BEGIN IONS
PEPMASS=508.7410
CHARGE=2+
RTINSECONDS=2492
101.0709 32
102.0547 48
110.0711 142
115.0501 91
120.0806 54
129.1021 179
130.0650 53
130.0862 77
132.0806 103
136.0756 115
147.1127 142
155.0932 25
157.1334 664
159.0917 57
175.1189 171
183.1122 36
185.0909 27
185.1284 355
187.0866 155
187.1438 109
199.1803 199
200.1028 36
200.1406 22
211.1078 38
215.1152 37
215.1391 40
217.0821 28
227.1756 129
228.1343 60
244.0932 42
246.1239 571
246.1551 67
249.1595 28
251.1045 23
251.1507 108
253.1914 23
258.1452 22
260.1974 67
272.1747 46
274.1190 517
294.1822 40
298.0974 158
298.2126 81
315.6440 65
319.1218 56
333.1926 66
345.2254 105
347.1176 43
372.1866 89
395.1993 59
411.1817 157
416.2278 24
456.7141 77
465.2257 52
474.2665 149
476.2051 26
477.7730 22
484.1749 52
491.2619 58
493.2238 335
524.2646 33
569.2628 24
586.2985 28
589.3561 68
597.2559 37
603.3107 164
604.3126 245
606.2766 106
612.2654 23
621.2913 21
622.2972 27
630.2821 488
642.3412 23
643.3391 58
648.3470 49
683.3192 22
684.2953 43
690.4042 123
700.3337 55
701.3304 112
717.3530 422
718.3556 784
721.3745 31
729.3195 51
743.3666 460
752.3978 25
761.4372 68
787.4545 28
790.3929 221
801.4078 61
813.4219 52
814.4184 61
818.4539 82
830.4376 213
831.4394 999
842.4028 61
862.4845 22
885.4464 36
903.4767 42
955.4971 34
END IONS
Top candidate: SWIHC[+57.0215]WK
Chance of being right: 0.99
Not ruled out: -
Elemental formula: C48H65N13O10S | Share of listed intensity explained: 30% | Cleavages seen: 6 of 6 | Source protein: Mitochondrial carrier homolog 1 (MTCH1, Q9NZJ7) | Protein positions: 355-361 | Taxon: Homo sapiens | Observed mass: 1015.467 Da
Peak labels: 246.1239 (a2) | 274.1190 (b2) | 630.2821 (y4) | 743.3666 (y5) | 493.2238 (y3) | 129.1021 (y1-H2O) | 411.1817 (int(IHC[+57.0215])) | 147.1127 (y1) | 110.0711 (immonium H) | 372.1866 (y5++) | 456.7141 (y6-NH3++) | 130.0862 (y1-NH3) | 333.1926 (y2) | 315.6440 (y4++) | 159.0917 (immonium W) | 465.2257 (y6++) | 484.1749 (int(HC[+57.0215]W)) | 684.2953 (b5) | 524.2646 (b4)

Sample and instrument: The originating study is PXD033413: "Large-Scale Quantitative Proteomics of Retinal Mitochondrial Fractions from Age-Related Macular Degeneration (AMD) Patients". Sample source (organism): Homo sapiens. Sample conditions: material: retinal pigment epithelium, organelle-enriched fraction; clinical group: early AMD (Minnesota Grading System stage 2). The enzyme used for digestion was trypsin. The instrument was Orbitrap Fusion Lumos.